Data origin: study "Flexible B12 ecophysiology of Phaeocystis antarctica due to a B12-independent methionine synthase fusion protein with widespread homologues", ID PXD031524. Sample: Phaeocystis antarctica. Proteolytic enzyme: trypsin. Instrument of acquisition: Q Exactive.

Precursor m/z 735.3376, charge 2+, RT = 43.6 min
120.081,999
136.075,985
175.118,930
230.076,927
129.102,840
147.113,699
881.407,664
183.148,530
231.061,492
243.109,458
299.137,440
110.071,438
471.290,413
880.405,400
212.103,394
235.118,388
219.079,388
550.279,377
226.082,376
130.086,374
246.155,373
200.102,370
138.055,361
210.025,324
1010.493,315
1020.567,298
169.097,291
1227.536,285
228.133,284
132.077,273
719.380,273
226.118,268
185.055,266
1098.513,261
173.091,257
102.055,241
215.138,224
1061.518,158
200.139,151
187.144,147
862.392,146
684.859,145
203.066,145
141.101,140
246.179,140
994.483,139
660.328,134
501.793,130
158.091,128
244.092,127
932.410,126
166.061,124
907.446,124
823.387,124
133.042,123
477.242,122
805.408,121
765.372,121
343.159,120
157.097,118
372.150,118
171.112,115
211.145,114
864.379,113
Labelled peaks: y1 = 175.118, y2 = 246.155, y6 = 660.328, y7 = 823.387, y9 = 1098.513, b2 = 243.109, b3 = 372.150, y1-NH3 = 158.091, b2-NH3 = 226.082, imm E = 102.055, imm F = 120.081, imm Y = 136.075
Proposed sequence: NQEFQYAVEDAR, probability 99%
Mods: none | Formula: C63H92N18O23 | Monoisotopic mass: 1468.6583 Da | Matched intensity: 26% | Protein match: Plus3 domain-containing protein (PANT1444_LOCUS4060, A0A7S0E580) | Species: Phaeocystis antarctica | Measured neutral mass: 1468.661 Da | Residues whose order the peaks leave open: N1-Q2, F4-Q5, A7-D10